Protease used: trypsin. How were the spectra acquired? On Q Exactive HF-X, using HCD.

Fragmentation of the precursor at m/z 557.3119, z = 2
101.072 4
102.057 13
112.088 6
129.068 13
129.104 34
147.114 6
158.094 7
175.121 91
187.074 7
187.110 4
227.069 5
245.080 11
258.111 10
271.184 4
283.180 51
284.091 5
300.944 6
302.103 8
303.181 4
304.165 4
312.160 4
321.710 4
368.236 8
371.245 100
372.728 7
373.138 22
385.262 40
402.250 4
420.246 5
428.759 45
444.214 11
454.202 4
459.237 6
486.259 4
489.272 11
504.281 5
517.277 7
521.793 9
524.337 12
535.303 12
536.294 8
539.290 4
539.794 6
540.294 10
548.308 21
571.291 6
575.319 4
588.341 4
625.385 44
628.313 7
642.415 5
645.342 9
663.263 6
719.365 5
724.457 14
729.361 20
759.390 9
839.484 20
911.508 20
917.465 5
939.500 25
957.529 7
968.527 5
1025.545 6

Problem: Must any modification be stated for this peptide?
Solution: None.

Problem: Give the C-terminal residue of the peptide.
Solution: Residue: arginine (R).

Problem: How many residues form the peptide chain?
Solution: The peptide has 10 residues.

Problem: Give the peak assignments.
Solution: 101.072 (a2) | 102.057 (Imm-E) | 112.088 (Imm-R-NH3) | 129.068 (b2) | 158.094 (y1-NH3) | 175.121 (y1) | 187.074 (internal-GE) | 227.069 (internal-ED-H2O) | 245.080 (internal-ED) | 258.111 (b3) | 271.184 (y2-NH3) | 284.091 (internal-GED-H2O) | 302.103 (internal-GED) | 321.710 (y5 2+) | 368.236 (y3-NH3) | 371.245 (y6 2+) | 373.138 (b4) | 385.262 (y3) | 420.246 (y7-NH3 2+) | 428.759 (y7 2+) | 454.202 (b5-H2O) | 521.793 (y9 2+) | 524.337 (y4-NH3) | 548.308 (parent-H2O 2+) | 625.385 (y5-NH3) | 642.415 (y5) | 724.457 (y6-NH3) | 729.361 (b7) | 839.484 (y7-NH3) | 911.508 (a9) | 939.500 (b9) | 968.527 (y8-NH3) | 1025.545 (y9-NH3)

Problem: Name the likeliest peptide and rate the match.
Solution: AGEDVTRPIR 99%

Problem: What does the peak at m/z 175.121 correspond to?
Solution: m/z 175.121 is assigned as y1, that is, the last residue (R), charge 1+.

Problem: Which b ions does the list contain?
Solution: b2, b3, b4, b7 and b9.

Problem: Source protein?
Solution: tRNA pseudouridine synthase B (truB, A0ABM9V1J0, Leuconostoc gasicomitatum), residues 140 to 149.

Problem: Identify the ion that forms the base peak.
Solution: That peak, m/z 371.245, is y6 2+: the last 6 residues (VTRPIR), charge 2+.